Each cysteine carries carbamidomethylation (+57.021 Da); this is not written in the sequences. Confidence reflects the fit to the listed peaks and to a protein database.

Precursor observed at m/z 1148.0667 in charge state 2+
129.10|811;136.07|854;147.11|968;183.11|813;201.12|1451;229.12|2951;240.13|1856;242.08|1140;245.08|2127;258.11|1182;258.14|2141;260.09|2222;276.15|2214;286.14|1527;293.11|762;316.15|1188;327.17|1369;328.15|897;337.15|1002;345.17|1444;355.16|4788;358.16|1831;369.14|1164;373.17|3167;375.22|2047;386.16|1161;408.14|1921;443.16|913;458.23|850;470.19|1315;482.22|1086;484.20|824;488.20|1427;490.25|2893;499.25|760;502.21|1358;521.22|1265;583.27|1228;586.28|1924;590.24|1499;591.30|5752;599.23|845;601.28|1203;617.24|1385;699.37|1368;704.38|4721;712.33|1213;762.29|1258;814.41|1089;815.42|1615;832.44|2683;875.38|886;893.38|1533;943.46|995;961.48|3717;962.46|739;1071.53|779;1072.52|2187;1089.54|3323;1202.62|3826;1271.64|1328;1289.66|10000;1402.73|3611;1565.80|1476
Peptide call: LDGSLDEYLSLQEQLTDVEK, confident, 98%
Modified residues: none
Precursor mass error: +1.0 ppm
Share of listed intensity explained: 79%
Bond coverage: 17 of 19
Precursor neutral mass: 2294.119 Da
Residues the ladder does not order: L1-D2, L5-D6
Peaks accounted for:
- 1289.66: y11
- 591.30: y5
- 355.16: b4-18
- 704.38: y6
- 1202.62: y10
- 961.48: y8
- 1402.73: y12
- 1089.54: y9
- 373.17: b4
- 229.12: b2
- 490.25: y4
- 832.44: y7
- 260.09: DGS internal
- 276.15: y2
- 1072.52: y9-17
- 258.14: a3
- 245.08: DE internal
- 375.22: y3
- 408.14: DEY internal
- 358.16: LDE internal
- 815.42: y7-17
- 893.38: b8
- 286.14: b3
- 1565.80: y13
- 201.12: a2
- 345.17: a4
- 1271.64: y11-18
- 521.22: LDEY internal
- 583.27: b6-18
- 601.28: b6
- 316.15: SLD internal
- 258.11: QE internal
- 386.16: QEQ internal
- 242.08: DGS-18 internal
- 943.46: y8-18
- 147.11: y1
- 875.38: b8-18
- 136.07: imm. Y
- 458.23: SLQE internal
- 129.10: y1-18
- 1071.53: y9-18
- 293.11: EY internal
- 499.25: LQEQ internal

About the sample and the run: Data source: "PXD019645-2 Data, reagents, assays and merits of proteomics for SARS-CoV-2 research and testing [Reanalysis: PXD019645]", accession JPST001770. The digest was prepared with trypsin. The instrument used was Orbitrap Fusion Lumos.